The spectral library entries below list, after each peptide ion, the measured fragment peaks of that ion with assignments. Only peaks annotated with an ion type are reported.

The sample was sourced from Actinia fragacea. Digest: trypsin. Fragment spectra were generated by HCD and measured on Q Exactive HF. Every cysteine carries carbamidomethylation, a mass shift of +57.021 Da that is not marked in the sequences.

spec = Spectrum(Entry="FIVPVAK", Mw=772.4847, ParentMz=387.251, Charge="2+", msms={120.081: (100, "immonium F"), 129.103: (19, "y1-18"), 130.087: (5, "y1-17"), 147.113: (9, "y1"), 169.134: (14, "internal VP-28"), 185.165: (3, "internal IV-28"), 197.129: (22, "internal VP"), 200.140: (5, "y2-18"), 201.124: (3, "y2-17"), 207.640: (3, "y4^2"), 213.160: (2, "internal IV"), 218.150: (33, "y2"), 233.165: (78, "a2"), 261.160: (27, "b2"), 268.166: (17, "internal PVA"), 296.197: (6, "internal VPV"), 317.219: (7, "y3"), 367.234: (9, "internal VPVA"), 396.262: (2, "y4-18"), 414.271: (59, "y4"), 513.340: (45, "y5"), 626.423: (7, "y6")})
Chance of being right: 0.99

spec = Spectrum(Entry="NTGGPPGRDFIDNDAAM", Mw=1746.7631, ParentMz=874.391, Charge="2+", msms={120.081: (32, "immonium F"), 150.058: (43, "y1"), 188.104: (57, "a2"), 216.098: (100, "b2"), 221.096: (35, "y2"), 330.142: (29, "b4"), 345.105: (43, "internal DND"), 416.142: (26, "internal DNDA"), 458.189: (24, "internal IDND"), 720.320: (32, "b14-17^2"), 729.329: (35, "y14-18^2"), 755.837: (28, "b15-17^2"), 999.466: (26, "b10"), 1084.554: (25, "a11"), 1085.555: (33, "a11 iso1"), 1112.546: (48, "b11"), 1227.565: (33, "b12"), 1456.643: (40, "b14")})
Chance of being right: 0.99

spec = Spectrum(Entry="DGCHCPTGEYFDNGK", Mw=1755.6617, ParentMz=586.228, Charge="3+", msms={102.056: (22, "immonium E"), 110.072: (31, "immonium H"), 120.081: (37, "immonium F"), 129.103: (40, "y1-18"), 130.087: (9, "y1-17"), 133.043: (16, "immonium C(cam)"), 136.076: (100, "immonium Y"), 145.061: (8, "a2"), 147.113: (17, "y1"), 159.077: (10, "internal TG"), 173.056: (7, "b2"), 187.072: (12, "internal GE"), 204.135: (19, "y2"), 288.119: (5, "internal TGE"), 298.097: (14, "internal CH"), 301.151: (13, "y3-17"), 318.178: (30, "y3"), 405.637: (6, "b7-18^2"), 416.179: (12, "y4-17"), 426.165: (6, "internal YFD"), 433.205: (41, "y4"), 442.150: (9, "a4"), 458.127: (7, "internal CHC"), 470.146: (10, "b4"), 515.151: (9, "internal GCHC"), 563.246: (8, "y5-17"), 580.273: (53, "y5"), 602.182: (13, "a5"), 612.163: (5, "b5-18"), 630.176: (40, "b5"), 743.336: (35, "y6"), 872.378: (5, "y7"), 885.297: (9, "b8"), 1014.341: (11, "b9")})
Chance of being right: 0.99